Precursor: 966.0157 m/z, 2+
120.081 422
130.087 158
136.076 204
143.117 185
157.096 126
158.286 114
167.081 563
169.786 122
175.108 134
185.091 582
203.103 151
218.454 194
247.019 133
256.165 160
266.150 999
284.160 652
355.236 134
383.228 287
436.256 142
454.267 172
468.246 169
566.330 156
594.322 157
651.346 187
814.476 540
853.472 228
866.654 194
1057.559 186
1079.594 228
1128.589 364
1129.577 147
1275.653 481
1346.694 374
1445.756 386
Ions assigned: y(8) = 814.476 | y(10) = 1057.559 | y(11) = 1128.589 | y(12) = 1275.653 | y(13) = 1346.694 | y(14) = 1445.756 | b(2) = 203.103 | b(2)-H2O = 185.091 | b(5)-H2O = 468.246 | a(2) = 175.108 | int VG = 157.096 | int PSV-H2O = 266.150 | int PSV = 284.160 | int PSVV = 383.228 | immonium F = 120.081
Putative peptide: TTPSVVAFAQDGERLVGIA [90%]
PTMs: none
Theoretical neutral mass: 1930.0160 Da
Mass error: +0.4 ppm
Matched intensity: 62%

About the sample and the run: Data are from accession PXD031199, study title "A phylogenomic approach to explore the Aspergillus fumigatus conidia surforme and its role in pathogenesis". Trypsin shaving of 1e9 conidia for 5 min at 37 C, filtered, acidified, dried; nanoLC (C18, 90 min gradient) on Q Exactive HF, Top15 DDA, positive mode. Experimental condition: material: conidial surface peptides (trypsin shaving); medium: potato dextrose agar. Proteolysis: trypsin. Data were collected on Q Exactive HF.